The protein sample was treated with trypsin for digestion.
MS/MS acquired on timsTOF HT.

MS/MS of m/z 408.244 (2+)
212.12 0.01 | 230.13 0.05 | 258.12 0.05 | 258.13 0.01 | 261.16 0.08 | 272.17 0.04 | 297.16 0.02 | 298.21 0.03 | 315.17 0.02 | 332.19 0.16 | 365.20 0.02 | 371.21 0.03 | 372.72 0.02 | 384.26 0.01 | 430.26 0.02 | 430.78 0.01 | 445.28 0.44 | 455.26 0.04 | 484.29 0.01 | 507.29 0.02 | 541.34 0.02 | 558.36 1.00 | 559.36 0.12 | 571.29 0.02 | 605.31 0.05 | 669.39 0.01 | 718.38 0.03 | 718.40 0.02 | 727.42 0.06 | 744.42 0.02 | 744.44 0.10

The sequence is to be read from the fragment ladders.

For precursor m/z 408.244 and charge 2+: neutral mass 814.473 Da.

From the C-terminus, the y series, with water plus one proton (19.018) as its origin:
y2 261.16: +242.14 = a gap (could be E + L/I, or K + N, in either order)
y3 332.19: +71.03 = A
y4 445.28: +113.09 = L/I
y5 558.36: +113.08 = L/I
y6 744.44: +186.08 = W
Going from the last y ion to the whole peptide (MH+): 71.04 = A

Here is the b series, read from the N-terminus and starting from a proton (1.007):
b2 258.12: +257.11 = a gap (could be A + W, or E + Q, in either order)
b3 371.21: +113.09 = L/I
b4 484.29: +113.08 = L/I
Last b ion to whole peptide (MH+, less water): 313.18 = residues not identified by this step

Putting the steps together: AWLLA<242.14>. This is not a full sequence. Leu and Ile weigh the same, so both are written L.

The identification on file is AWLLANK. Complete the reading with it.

- NK: calculated 242.138, observed 242.14
The peptide's calculated mass is 814.470 Da.

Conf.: 99%
Fragment matches: {"230.13": "a(2)", "258.12": "b(2)", "261.16": "y(2)", "298.21": "internal LLA", "315.17": "y(3)-NH3", "332.19": "y(3)", "371.21": "b(3)", "372.72": "y(6)++", "445.28": "y(4)", "484.29": "b(4)", "541.34": "y(5)-NH3", "558.36": "y(5)", "727.42": "y(6)-NH3", "744.44": "y(6)"}